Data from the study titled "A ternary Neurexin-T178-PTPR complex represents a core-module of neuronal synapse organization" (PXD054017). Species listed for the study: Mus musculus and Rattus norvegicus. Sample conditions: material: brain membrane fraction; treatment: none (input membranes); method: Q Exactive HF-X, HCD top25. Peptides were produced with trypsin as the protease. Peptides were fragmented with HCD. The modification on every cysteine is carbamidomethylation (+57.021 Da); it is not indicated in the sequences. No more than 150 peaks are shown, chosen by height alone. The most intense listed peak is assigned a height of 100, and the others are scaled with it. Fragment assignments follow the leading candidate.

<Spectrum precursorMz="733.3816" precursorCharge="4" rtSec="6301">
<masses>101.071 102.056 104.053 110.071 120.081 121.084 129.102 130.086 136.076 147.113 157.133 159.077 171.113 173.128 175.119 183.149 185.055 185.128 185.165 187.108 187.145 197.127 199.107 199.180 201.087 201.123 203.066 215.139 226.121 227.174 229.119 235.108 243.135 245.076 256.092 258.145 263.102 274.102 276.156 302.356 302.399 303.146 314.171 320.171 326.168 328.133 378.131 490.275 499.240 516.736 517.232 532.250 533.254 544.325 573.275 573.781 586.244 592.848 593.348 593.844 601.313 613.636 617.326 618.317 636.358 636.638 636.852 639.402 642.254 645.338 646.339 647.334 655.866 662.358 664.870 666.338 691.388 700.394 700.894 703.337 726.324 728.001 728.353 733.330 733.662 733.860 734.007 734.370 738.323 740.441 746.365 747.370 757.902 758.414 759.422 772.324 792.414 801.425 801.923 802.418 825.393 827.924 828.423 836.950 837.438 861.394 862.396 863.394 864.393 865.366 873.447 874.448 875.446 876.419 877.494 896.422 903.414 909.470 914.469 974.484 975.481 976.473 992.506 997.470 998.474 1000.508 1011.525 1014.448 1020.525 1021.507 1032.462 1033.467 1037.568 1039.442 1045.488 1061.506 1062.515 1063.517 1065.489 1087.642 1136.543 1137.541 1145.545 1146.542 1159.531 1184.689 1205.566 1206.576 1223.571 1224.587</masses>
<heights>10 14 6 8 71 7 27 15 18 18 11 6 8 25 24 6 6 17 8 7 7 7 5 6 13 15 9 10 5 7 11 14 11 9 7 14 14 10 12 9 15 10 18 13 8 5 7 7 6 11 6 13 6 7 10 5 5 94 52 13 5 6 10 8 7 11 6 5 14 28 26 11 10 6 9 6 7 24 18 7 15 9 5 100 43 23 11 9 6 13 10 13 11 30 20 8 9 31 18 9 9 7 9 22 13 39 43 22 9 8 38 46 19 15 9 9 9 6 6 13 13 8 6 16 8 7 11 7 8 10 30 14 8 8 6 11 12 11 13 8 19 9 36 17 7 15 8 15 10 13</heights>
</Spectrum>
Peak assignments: 175.119: y1 +R, 639.402: y5, 740.441: y6 +T, 877.494: y7 +H, 1087.642: y9 +PL, 544.325: y9(2+), 1184.689: y10 +P, 592.848: y10(2+), 636.358: y11(2+) +S, 664.870: y12(2+) +G, 700.394: y13(2+) +A, 757.902: y14(2+) +D, 801.425: y15(2+) +S, 836.950: y16(2+) +A, 201.087: b2 +EA, 903.414: b8, 1032.462: b9 +E, 516.736: b9(2+), 1145.545: b10 +L, 573.275: b10(2+), 655.866: y12-H2O(2+), 691.388: y13-H2O(2+), 792.414: y15-H2O(2+), 827.924: y16-H2O(2+), 828.423: y16-NH3(2+), 772.324: b7-H2O, 1014.448: b9-H2O, 102.056: a1, 256.092: int(ASD-H2O), 274.102: int(ASD), 110.071: immonium H, 136.076: immonium Y, 517.232: b9(2+) isotope, 573.781: b10(2+) isotope, 593.348: y10(2+) isotope, 593.844: y10(2+) 2nd isotope, 636.852: y11(2+) isotope, 700.894: y13(2+) isotope, 801.923: y15(2+) isotope, 802.418: y15(2+) 2nd isotope, 837.438: y16(2+) isotope, 1033.467: b9 isotope, 1146.542: b10 isotope
Interpretation: EATSHYTIELLASDAGSPPLHTHLTLR (99%)
Modifications: none
Elemental formula: C129H204N36O42
Precursor error: +1.3 ppm
Intensity explained: 31%
Cleavages seen: 16 of 26
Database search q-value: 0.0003
Organism: Mus musculus
Observed mass: 2929.497 Da
Residues whose order the peaks leave open: E1-A2, T3-I8, P19-L20, H23-L26
Probable co-eluting peptide: YRPDLIDFDSLDEQNVEK (3+), giving 147.113: y1, 276.156: y2, 320.171: b2, 532.250: b4, 617.326: y5, 645.338: b5, 746.365: y6, 758.414: b6, 861.394: y7, 873.447: b7, 974.484: y8, 1020.525: b8, 1061.506: y9